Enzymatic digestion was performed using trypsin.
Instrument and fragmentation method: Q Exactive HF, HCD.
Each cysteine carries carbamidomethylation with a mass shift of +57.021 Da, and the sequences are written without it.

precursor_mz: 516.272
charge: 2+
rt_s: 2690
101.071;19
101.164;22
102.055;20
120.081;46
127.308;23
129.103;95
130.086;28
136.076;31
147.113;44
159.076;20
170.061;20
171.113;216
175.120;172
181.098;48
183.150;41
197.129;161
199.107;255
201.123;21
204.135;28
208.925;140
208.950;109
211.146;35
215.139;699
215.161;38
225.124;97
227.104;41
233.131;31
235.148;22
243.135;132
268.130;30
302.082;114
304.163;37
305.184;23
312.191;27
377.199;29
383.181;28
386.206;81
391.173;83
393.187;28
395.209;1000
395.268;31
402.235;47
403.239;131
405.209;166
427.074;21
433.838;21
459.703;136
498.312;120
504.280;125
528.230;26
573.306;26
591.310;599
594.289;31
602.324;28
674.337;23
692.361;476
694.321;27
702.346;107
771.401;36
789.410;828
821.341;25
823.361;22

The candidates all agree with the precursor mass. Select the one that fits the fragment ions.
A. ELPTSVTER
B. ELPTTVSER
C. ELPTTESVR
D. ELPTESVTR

Candidate A, ELPTSVTER.

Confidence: firm
Fragment annotation: 395.21 y7++ | 789.41 y7+ | 215.14 a2+ | 591.31 y5+ | 692.36 y6+ | 199.11 int. PT | 171.11 int. PT-CO | 175.12 y1+ | 405.21 y3+ | 243.14 b2+ | 504.28 y4+ | 225.12 b2-H2O+ | 386.21 y7-H2O++ | 181.10 int. PT-H2O | 183.15 int. LP-CO | 304.16 y2+ | 771.40 y7-H2O+ | 211.15 int. LP | 312.19 a3+ | 573.31 y5-H2O+ | 201.12 int. VT | 102.06 a1+